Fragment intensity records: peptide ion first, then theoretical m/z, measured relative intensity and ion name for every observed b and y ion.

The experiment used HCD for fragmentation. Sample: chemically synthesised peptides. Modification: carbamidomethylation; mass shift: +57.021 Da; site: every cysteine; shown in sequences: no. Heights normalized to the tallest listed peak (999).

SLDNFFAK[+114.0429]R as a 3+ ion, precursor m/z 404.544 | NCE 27
175.119:150 (y1)
201.123:400 (b2)
209.132:20 (y2++)
244.651:20 (y3++)
316.150:60 (b3)
318.185:40 (y4++)
391.719:70 (y5++)
417.257:250 (y2)
430.193:120 (b4)
488.294:999 (y3)
506.254:30 (y7++)
577.262:160 (b5)
635.362:709 (y4)
782.431:290 (y5)
896.474:20 (y6)

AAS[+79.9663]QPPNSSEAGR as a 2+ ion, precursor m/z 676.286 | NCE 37
143.081:110 (b2)
175.119:20 (y1)
232.140:20 (y2)
303.178:70 (y3)
310.080:20 (b3)
409.194:140 (y8++)
432.220:20 (y4)
457.720:849 (y9++)
519.252:50 (y5)
606.284:80 (y6)
720.327:80 (y7)
817.380:519 (y8)
914.433:999 (y9)
1042.491:10 (y10)

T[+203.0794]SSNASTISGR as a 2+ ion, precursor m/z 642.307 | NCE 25
232.140:160 (y2)
319.172:440 (y3)
432.257:210 (y4)
446.728:240 (y9++)
490.244:60 (y10++)
533.304:340 (y5)
620.336:999 (y6)
691.373:410 (y7)
805.416:320 (y8)
892.448:819 (y9)
979.480:100 (y10)

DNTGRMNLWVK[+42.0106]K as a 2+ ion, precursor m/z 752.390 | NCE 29
147.113:250 (y1)
230.077:30 (b2)
317.218:999 (y2)
416.287:260 (y3)
451.711:30 (b8++)
544.247:30 (b5)
544.751:90 (b9++)
587.332:10 (y9++)
594.285:20 (b10++)
602.366:120 (y4)
637.856:30 (y10++)
675.288:20 (b6)
679.338:40 (b11++)
694.877:500 (y11++)
715.450:20 (y5)
789.331:80 (b7)
902.415:370 (b8)
960.534:20 (y7)
1088.494:529 (b9)
1173.656:20 (y9)
1187.563:919 (b10)
1357.668:320 (b11)

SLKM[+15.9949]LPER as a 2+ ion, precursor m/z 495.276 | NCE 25
175.119:90 (y1)
201.123:110 (b2)
329.218:80 (b3)
395.218:999 (y6++)
401.214:240 (y3)
451.760:130 (y7++)
476.254:60 (b4)
514.298:230 (y4)
589.338:90 (b5)
661.334:410 (y5)
789.429:220 (y6)
815.433:30 (b7)

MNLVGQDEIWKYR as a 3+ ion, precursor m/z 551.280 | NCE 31
175.119:70 (y1)
246.091:579 (b2)
326.682:20 (y4++)
338.182:130 (y2)
359.175:220 (b3)
383.224:20 (y5++)
447.745:30 (y6++)
458.243:10 (b4)
466.277:120 (y3)
505.259:60 (y7++)
569.288:80 (y8++)
597.799:999 (y9++)
647.333:599 (y10++)
652.357:280 (y4)
703.875:250 (y11++)
760.896:140 (y12++)
765.441:110 (y5)
894.483:90 (y6)
1009.510:180 (y7)
1137.569:20 (y8)
1194.590:180 (y9)
1293.659:30 (y10)

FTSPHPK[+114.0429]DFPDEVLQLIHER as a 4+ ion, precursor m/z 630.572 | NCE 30
175.119:140 (y1)
249.123:350 (b2)
277.656:30 (y4++)
334.198:40 (y5++)
398.227:80 (y6++)
441.220:390 (y3)
450.245:110 (y11+++)
454.769:190 (y7++)
499.268:20 (y12+++)
504.303:50 (y8++)
554.305:529 (y4)
568.825:60 (y9++)
570.267:70 (b5)
626.338:140 (y10++)
650.674:460 (y15+++)
667.389:500 (y5)
674.865:270 (y11++)
692.320:20 (b11++)
696.360:709 (y16+++)
728.711:430 (y17+++)
748.399:80 (y12++)
756.841:130 (b12++)
757.722:999 (y18+++)
791.405:929 (y19+++)
795.447:609 (y6)
805.912:40 (y13++)
806.376:170 (b13++)
862.918:30 (b14++)
908.531:340 (y7)
926.947:40 (b15++)
975.508:410 (y15++)
983.489:30 (b16++)
1007.600:80 (y8)
1024.485:60 (b8)
1136.642:40 (y9)
1348.722:30 (y11)

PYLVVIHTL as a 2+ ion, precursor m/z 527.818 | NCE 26
233.150:110 (y2)
261.123:999 (b2)
370.208:370 (y3)
374.207:500 (b3)
397.760:20 (y7++)
411.747:200 (b7++)
462.271:230 (b8++)
473.276:200 (b4)
479.292:20 (y8++)
483.293:160 (y4)
572.344:150 (b5)
582.361:300 (y5)
681.429:440 (y6)
685.428:100 (b6)
794.513:649 (y7)
822.487:60 (b7)
957.577:230 (y8)

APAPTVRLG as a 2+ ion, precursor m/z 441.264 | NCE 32
169.097:460 (b2)
240.134:100 (b3)
321.700:420 (y6++)
345.224:20 (y3)
357.219:20 (y7++)
405.745:60 (y8++)
444.293:70 (y4)
545.341:180 (y5)
642.393:999 (y6)
713.430:490 (y7)
810.483:60 (y8)

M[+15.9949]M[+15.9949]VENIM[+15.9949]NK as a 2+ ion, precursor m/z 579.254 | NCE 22
147.113:54 (y1)
261.156:243 (y2)
295.078:756 (b2)
394.146:378 (b3)
408.191:378 (y3)
505.736:54 (y8++)
521.275:135 (y4)
523.189:216 (b4)
635.318:351 (y5)
637.232:108 (b5)
750.316:216 (b6)
764.361:972 (y6)
863.429:999 (y7)
897.352:135 (b7)
1010.465:81 (y8)
1011.394:54 (b8)